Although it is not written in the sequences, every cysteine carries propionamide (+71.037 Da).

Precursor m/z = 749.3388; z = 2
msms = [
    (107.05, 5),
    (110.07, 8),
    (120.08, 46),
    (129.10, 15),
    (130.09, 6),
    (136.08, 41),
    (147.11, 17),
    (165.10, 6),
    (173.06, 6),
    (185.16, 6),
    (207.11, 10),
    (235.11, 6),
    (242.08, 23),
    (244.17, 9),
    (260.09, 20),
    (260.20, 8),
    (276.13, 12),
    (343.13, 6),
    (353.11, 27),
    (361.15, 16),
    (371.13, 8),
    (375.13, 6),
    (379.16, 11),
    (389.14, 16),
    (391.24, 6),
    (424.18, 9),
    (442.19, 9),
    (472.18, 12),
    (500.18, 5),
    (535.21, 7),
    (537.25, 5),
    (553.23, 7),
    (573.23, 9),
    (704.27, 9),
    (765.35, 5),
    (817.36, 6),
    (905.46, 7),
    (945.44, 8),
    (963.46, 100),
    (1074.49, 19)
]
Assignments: y1 147.11, y2 260.20, y3 391.24, y8 963.46, b2 173.06, b3 260.09, b5 535.21, y1-H2O 129.10, y1-NH3 130.09, y8-H2O 945.44, y9-NH3 1074.49, y9-H2O(2+) 537.25, b3-H2O 242.08, b4-H2O 389.14, int. SF-CO 207.11, int. SF 235.11, int. FQ 276.13, int. NEM 375.13, int. PTNE 442.19, int. PTNEM 573.23, int. PTNEMM 704.27, imm. F 120.08
Sequences that fit:
1. N(deam)GSFQPTNEMMLK (secure)
Molecular formula: C63H100N16O22S2; Error: -0.6 ppm; Bonds covered: 6 of 12; Protein match: Acyl-CoA-binding domain-containing protein 5 (ACBD5, P07106); Protein positions: 59-71; Measured neutral mass: 1496.663 Da; Order taken from the database: N1-G2, F4-Q5, P6-M10

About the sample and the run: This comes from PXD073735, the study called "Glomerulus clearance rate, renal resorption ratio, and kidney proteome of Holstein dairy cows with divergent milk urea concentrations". Organism: Bos taurus. Conditions of this sample: strain: German Holstein; material: kidney cortex and medulla; medium: total mixed ration, 15% crude protein. The proteins underwent trypsin digestion. Spectra were acquired on Q Exactive HF.